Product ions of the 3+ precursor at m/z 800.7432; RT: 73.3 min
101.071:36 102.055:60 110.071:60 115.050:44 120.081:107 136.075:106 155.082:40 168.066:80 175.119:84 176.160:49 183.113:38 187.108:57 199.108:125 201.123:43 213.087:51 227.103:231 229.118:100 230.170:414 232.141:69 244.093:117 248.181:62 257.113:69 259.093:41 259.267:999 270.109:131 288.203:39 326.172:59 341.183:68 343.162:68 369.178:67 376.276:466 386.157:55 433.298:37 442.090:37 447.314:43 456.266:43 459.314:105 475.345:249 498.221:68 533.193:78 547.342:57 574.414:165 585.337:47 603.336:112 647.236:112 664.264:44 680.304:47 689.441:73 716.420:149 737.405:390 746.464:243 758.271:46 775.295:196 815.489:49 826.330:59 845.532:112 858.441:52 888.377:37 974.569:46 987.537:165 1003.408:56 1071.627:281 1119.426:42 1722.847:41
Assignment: [+42.0106]-TEEMNQIDVQVPEVGDVVK[+229.1629] (confident)
Modified residues: acetylation on the N-terminus and a TMT 6/10/11-plex tag on K19
Bonds covered: 13 of 18
Source protein: Small ribosomal subunit protein bS1 homolog (ypfD, P38494)
Protein positions: 2-20
Taxon: Bacillus subtilis
Observed mass: 2399.208 Da
Order not shown by the fragments: T1-M4, V9-V11
Fragment annotation:
101.071 imm(Q)
102.055 imm(E)
230.170 tag ion
326.172 internal VPE
343.162 internal DVQ
376.276 y1
475.345 y2
498.221 internal PEVGD
533.193 b4
574.414 y3
647.236 b5
689.441 y4
746.464 y5
758.271 b6-NH3
775.295 b6
845.532 y6
888.377 b7
974.569 y7
1003.408 b8
1071.627 y8

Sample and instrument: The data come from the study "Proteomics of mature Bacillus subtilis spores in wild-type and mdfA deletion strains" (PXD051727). The sample material stems from Bacillus subtilis PY79. Sample conditions: strain: PY79; material: mature spores; extract: high pH reversed-phase peptide fraction; fraction: 1. The enzyme used for digestion was trypsin. MS/MS acquired on Orbitrap Fusion.